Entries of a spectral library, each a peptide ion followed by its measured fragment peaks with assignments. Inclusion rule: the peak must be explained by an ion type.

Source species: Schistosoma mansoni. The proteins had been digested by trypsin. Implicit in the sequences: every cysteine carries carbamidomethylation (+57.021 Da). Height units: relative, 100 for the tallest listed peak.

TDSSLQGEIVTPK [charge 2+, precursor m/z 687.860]
101.071/28.4 imm. Q
129.102/43.8 y1-18
130.086/11.5 y1-17
147.113/39.7 y1
189.087/30.7 a2
217.082/81.6 b2
226.155/10.0 y2-18
244.166/92.0 y2
286.104/10.9 b3-18
300.156/8.2 int. GEI
304.115/11.9 b3
345.213/36.5 y3
373.136/9.4 b4-18
444.281/14.3 y4
486.222/12.8 b5-18
557.367/15.7 y5
743.429/100.0 y7
854.463/50.5 y8-17
871.486/63.3 y8
984.574/30.2 y9
1158.632/12.8 y11
Confidence in the match: 0.99

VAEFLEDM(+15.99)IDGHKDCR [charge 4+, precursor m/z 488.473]
143.118/53.1 a2
171.113/39.8 b2
175.119/10.8 y1
300.155/20.3 b3
335.149/100.0 y2
348.156/13.5 int. AEF
450.176/17.5 y3
461.239/4.5 int. AEFL
578.273/28.8 y4
772.351/42.9 y6
887.378/26.3 y7
1000.456/6.0 y8
Confidence in the match: 0.99

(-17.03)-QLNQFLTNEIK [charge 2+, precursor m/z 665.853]
102.055/4.7 imm. E
120.081/24.9 imm. F
129.102/86.6 y1-18
130.086/36.2 y1-17
147.113/55.7 y1
197.129/55.3 a2
207.113/5.6 b2-18
215.140/5.9 int. LT
216.098/19.7 int. TN
225.123/42.7 b2
226.082/26.9 int. NE-18
243.109/29.0 int. NQ
244.094/19.7 int. NE
260.197/30.4 y2
276.133/4.8 int. QF
339.166/77.1 b3
345.141/29.7 int. TNE
356.193/50.7 int. LNQ
389.241/6.1 y3
450.199/11.4 b4-17
458.224/20.8 int. LTNE
467.226/52.5 b4
503.282/11.5 y4
587.300/6.9 y5-17
604.329/100.0 y5
614.293/21.6 b5
717.415/87.2 y6
864.483/67.1 y7
Confidence in the match: 0.99

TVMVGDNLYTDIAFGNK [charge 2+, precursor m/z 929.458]
129.102/83.0 y1-18
130.086/22.5 y1-17
136.076/78.5 imm. Y
147.113/39.0 y1
173.128/60.3 a2
183.113/18.9 b2-18
201.123/100.0 b2
261.156/16.9 y2
332.163/21.0 b3
465.244/36.1 y4
536.281/29.2 y5
865.435/8.9 y8
1028.514/27.8 y9
1427.697/12.7 y13
Confidence in the match: 0.99

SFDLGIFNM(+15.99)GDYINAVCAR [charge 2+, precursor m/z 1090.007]
171.112/4.0 int. LG
175.119/16.2 y1
201.123/13.2 int. DL-28
207.113/23.0 a2
229.117/9.0 int. DL
235.107/13.8 b2
246.155/6.8 y2
263.101/7.8 int. FD
286.139/12.4 int. DLG
332.124/4.1 b3-18
350.134/39.0 b3
406.186/28.2 y3
492.246/4.9 a5
502.227/18.7 b5-18
505.254/18.0 y4
520.239/19.3 b5
576.291/20.3 y5
633.324/4.0 b6
673.308/6.0 y6-17
690.334/47.4 y6
803.419/25.0 y7
949.447/3.5 y8-17
966.483/60.8 y8
1081.512/11.6 y9
1138.527/61.9 y10
1221.572/24.5 y11-64
1335.610/51.3 y12-64
1399.612/14.1 y12
1482.676/100.0 y13-64
1546.677/19.2 y13
1595.767/5.2 y14-64
1652.793/11.7 y15-64
Confidence in the match: 0.90